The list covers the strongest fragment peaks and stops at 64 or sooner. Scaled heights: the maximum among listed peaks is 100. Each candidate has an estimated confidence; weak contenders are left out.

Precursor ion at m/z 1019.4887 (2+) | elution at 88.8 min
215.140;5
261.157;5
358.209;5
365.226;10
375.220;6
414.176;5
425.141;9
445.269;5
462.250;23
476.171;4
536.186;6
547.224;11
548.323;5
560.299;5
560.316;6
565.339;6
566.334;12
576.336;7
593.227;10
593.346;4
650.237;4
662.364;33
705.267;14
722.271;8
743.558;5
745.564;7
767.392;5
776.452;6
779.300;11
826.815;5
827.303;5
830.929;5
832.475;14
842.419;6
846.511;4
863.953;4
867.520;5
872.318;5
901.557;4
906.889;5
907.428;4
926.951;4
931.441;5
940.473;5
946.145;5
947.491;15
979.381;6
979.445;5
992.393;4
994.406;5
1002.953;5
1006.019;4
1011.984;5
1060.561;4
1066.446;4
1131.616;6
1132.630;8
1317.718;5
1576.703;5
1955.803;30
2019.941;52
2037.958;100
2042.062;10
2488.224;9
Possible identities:
1. GWFDSEGQALDGISISDLK: 99%
Modifications: none | Elemental formula: C90H136N22O32 | Theoretical neutral mass: 2036.9691 Da | Matched intensity: 39% | Backbone bonds with an ion: 10 of 18 | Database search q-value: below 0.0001 | From protein: Replication protein A subunit (RPA1, Q0VCV0)
Peak labels:
- y3, 375.220
- y4, 462.250
- b5, 593.227
- y6, 662.364
- b6, 722.271
- b7, 779.300
- y8, 832.475
- y9, 947.491
- y10, 1060.561
- y11, 1131.616
- b15, 1576.703
- precursor, 2037.958

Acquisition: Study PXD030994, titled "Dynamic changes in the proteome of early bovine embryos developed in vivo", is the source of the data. Taxon: Bos taurus. Recorded for this sample: strain: Holstein (donor dams); material: pooled embryos; setting: developed in vivo; time: blastocyst. Digestion was done with trypsin. Instrument = timsTOF Pro.